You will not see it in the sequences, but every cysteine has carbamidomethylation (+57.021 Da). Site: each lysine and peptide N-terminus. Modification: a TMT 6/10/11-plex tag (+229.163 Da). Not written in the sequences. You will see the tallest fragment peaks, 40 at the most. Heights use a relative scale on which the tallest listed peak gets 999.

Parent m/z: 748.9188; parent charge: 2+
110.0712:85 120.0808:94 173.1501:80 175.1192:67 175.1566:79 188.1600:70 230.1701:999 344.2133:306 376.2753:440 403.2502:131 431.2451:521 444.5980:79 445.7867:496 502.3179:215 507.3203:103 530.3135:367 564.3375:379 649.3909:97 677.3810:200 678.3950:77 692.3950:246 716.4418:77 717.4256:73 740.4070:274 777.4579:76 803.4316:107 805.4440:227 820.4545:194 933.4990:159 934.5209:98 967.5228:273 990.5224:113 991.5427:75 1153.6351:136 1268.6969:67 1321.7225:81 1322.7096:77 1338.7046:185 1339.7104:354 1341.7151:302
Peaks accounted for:
- 376.2753: y1 +K
- 507.3203: y2 +M
- 564.3375: y3 +G
- 692.3950: y4 +Q
- 820.4545: y5 +Q
- 967.5228: y6 +F
- 344.2133: b1 +N
- 431.2451: b2 +S
- 530.3135: b3 +V
- 677.3810: b4 +F
- 805.4440: b5 +Q
- 933.4990: b6 +Q
- 990.5224: b7 +G
- 803.4316: y5-NH3
- 403.2502: a2
- 502.3179: a3
- 649.3909: a4
- 740.4070: precursor-NH3^2+
- 120.0808: imm. F
- 230.1701: tag ion
Best candidate: NSVFQQGMK
Certainty: near certain
Also possible: none found
Error: +0.5 ppm; Share of listed intensity explained: 67%; Bond coverage: 8 of 8; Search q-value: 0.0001; Measured neutral mass: 1495.823 Da

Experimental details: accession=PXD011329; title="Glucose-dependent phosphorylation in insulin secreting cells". Organism: Rattus norvegicus. Conditions of this sample: strain: INS-1E; material: cell lysate; medium: Krebs-Ringer bicarbonate HEPES buffer; multiplexed conditions: high glucose 16.7 mM and low glucose 2.5 mM at 5, 30 and 60 min. Digest: trypsin. The instrument in this experiment was LTQ Orbitrap Elite.